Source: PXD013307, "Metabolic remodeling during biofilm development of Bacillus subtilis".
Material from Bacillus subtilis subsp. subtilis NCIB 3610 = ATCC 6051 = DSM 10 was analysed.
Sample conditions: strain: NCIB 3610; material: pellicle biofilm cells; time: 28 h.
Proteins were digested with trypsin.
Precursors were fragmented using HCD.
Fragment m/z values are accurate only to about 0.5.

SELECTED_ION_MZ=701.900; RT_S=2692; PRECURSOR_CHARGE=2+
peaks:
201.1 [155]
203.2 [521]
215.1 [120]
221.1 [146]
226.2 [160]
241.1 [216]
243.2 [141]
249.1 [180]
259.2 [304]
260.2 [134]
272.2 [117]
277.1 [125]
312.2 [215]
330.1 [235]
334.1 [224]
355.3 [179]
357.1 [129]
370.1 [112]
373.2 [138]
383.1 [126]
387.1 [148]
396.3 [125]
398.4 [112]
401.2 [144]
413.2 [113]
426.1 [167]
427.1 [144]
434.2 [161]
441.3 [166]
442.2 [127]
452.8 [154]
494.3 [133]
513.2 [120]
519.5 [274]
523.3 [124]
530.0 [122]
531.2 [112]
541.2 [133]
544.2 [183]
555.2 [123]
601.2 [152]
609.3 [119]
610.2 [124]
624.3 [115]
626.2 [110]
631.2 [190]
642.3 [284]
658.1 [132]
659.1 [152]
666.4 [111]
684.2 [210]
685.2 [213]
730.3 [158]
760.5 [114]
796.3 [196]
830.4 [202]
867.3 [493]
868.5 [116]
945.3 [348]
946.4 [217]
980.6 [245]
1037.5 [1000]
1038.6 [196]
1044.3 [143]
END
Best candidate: KIIADTPGAIGYLA, probability 0.99
Mods: none | Share of listed intensity explained: 33% | Source protein: Phosphate-binding protein PstS (pstS, P46338) | Position in protein: 201-214
Marked peaks: 203.2 (y2) | 355.3 (b3) | 426.1 (b4) | 513.2 (a5) | 523.3 (b5-H2O) | 541.2 (b5) | 624.3 (b6-H2O) | 642.3 (b6) | 796.3 (b8) | 867.3 (b9) | 868.5 (b9 13C) | 980.6 (b10) | 1037.5 (b11) | 1038.6 (b11 13C)